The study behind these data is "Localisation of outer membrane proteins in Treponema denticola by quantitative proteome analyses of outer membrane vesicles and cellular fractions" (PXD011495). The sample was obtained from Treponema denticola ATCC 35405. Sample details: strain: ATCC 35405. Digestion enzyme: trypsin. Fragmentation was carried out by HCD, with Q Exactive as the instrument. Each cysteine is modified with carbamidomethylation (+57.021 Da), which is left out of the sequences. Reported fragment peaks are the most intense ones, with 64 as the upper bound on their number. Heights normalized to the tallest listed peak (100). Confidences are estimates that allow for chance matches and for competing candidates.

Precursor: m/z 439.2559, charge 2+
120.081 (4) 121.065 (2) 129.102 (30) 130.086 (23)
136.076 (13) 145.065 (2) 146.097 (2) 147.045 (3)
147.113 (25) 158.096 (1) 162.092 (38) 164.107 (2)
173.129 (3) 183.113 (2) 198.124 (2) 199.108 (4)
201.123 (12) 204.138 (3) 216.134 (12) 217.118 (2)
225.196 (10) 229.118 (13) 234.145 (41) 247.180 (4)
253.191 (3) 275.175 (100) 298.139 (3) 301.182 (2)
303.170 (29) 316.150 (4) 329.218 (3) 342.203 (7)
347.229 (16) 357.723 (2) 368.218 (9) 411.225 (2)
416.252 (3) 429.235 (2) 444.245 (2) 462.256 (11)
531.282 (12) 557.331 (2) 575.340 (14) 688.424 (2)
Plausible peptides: {"[Delta:H(2)C(2)]-YLLDLSK": "probable"}
Modifications: an acetaldehyde adduct on the N-terminus
Error: +1.8 ppm
Share of listed intensity explained: 89%
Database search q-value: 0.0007
Order not fixed by the main ion series: none
What each peak is:
147.11: y(1)
234.15: y(2)
347.23: y(3)
462.26: y(4)
575.34: y(5)
688.42: y(6)
303.17: b(2)
416.25: b(3)
531.28: b(4)
129.10: y(1)-H2O
130.09: y(1)-NH3
216.13: y(2)-H2O
217.12: y(2)-NH3
329.22: y(3)-H2O
444.25: y(4)-H2O
557.33: y(5)-H2O
162.09: a(1)
275.18: a(2)
173.13: int(LS-CO)
183.11: int(LS-H2O)
201.12: int(LS)
229.12: int(LD)
298.14: int(DLS-H2O)
316.15: int(DLS)
342.20: int(LLD)
429.24: int(LDLS)
136.08: Y immonium